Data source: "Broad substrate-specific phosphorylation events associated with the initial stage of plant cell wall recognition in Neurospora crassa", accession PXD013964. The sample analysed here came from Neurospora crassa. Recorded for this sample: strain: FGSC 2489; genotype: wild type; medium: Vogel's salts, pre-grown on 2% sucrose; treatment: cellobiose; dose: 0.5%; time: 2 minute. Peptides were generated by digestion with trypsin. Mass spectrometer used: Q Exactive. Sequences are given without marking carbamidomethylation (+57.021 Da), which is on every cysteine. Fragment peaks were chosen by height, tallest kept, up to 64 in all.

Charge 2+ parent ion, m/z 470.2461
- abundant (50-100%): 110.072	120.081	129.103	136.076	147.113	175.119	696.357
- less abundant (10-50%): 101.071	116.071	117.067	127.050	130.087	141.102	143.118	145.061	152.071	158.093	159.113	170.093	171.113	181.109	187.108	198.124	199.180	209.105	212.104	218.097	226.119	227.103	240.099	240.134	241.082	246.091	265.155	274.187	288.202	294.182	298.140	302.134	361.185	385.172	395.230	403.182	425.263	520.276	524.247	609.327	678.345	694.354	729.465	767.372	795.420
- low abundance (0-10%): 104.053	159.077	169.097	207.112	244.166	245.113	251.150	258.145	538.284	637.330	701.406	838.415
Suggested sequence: GSVSAE[Methyl]TFK
Match confidence: 0.90
Modifications: methylation on E6 | Calculated mass: 938.4709 Da | Precursor mass error: +7.2 ppm | Bonds covered: 7 of 8 | Protein: 60S ribosomal protein L27 (NCU01827, Q1K580) | Observed mass: 938.478 Da | Residues the ladder does not order: G1-S2
Identified fragments: 117.067 -> a2, 120.081 -> immonium F, 127.050 -> b2-18, 129.103 -> y1-18, 130.087 -> y1-17, 145.061 -> b2, 147.113 -> y1, 226.119 -> b3-18, 240.134 -> internal VSA-18, 258.145 -> internal VSA, 294.182 -> y2, 302.134 -> internal SAE[Methyl], 395.230 -> y3, 403.182 -> internal SAE[Methyl]T, 520.276 -> y4-18, 538.284 -> y4, 609.327 -> y5, 678.345 -> y6-18, 696.357 -> y6, 795.420 -> y7